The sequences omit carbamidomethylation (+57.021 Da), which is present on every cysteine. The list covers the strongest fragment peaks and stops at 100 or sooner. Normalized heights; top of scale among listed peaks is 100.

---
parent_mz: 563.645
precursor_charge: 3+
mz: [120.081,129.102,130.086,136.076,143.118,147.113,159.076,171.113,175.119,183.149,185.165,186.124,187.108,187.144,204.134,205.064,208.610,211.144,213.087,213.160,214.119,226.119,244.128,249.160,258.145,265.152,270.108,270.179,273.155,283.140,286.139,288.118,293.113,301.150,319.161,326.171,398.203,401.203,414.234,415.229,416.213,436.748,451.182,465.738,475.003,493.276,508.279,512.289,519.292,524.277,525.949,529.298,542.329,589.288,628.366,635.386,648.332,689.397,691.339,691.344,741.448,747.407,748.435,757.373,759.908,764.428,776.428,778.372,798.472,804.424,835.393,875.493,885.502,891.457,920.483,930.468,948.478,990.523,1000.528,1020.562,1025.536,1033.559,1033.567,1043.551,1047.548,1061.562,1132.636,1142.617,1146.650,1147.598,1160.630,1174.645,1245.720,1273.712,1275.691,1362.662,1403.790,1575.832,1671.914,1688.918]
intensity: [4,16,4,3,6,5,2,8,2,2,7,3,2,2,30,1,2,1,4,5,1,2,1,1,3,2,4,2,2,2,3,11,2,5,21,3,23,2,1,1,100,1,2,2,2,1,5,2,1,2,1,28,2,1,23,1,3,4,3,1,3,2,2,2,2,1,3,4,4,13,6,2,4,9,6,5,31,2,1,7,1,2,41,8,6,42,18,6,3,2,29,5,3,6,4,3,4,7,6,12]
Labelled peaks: 147.113 [y1] | 204.134 [y2] | 319.161 [y3] | 416.213 [y4] | 208.610 [y4^2+] | 529.298 [y5] | 265.152 [y5^2+] | 628.366 [y6] | 741.448 [y7] | 798.472 [y8] | 885.502 [y9] | 1000.528 [y10] | 1147.598 [y11] | 1275.691 [y12] | 1403.790 [y13] | 759.908 [y14^2+] | 1575.832 [y15] | 525.949 [y15^3+] | 171.113 [b2] | 286.139 [b3] | 414.234 [b4] | 542.329 [b5] | 689.397 [b6] | 804.424 [b7] | 891.457 [b8] | 948.478 [b9] | 1061.562 [b10] | 1160.630 [b11] | 1273.712 [b12] | 129.102 [y1-H2O] | 130.086 [y1-NH3] | 186.124 [y2-H2O] | 187.108 [y2-NH3] | 301.150 [y3-H2O] | 398.203 [y4-H2O] | 930.468 [b9-H2O] | 465.738 [b9-H2O^2+] | 1043.551 [b10-H2O] | 1142.617 [b11-H2O] | 143.118 [a2] | 258.145 [a3] | 776.428 [a7] | 920.483 [a9] | 1033.567 [a10] | 1132.636 [a11] | 1245.720 [a12] | 1688.918 [precursor] | 183.149 [internal-LP-CO] | 185.165 [internal-LV-CO] | 211.144 [internal-LP] | 213.087 [internal-PN[+0.9840]] | 213.160 [internal-LV] | 244.128 [internal-DK] | 270.108 [internal-PN[+0.9840]G] | 270.179 [internal-GLV] | 326.171 [internal-LPN[+0.9840]] | 519.292 [internal-DKKF] | 120.081 [immonium F]
Proposed sequence: LGDKKFDSGLVLPN[+0.9840]GK
Estimated confidence: very high, 99%
Elemental formula: C76H125N19O24; Calculated monoisotopic mass: 1687.9145 Da; Backbone bonds with an ion: 15 of 15; Protein match: Cupredoxin (NCAV_1650, A0A2K5AT37); Location: 104-119; Organism: Candidatus Nitrosocaldus

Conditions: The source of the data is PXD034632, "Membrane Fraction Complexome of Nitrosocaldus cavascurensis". The biological source of the sample is Candidatus Nitrosocaldus cavascurensis. Recorded for this sample: material: cell membrane fraction; medium: freshwater medium with 1 mM ammonium chloride and 1 mM pyruvate; setting: bioreactor batch culture at 68 °C, pH 7.0; extract: n-dodecyl-beta-D-maltoside solubilized membrane proteins, blue-native PAGE gel bands. Peptides were generated by digestion with trypsin. Spectrometer: Q Exactive HF. These are deconvoluted peaks, so an ion of higher charge, the precursor included, can appear at its 1+ m/z.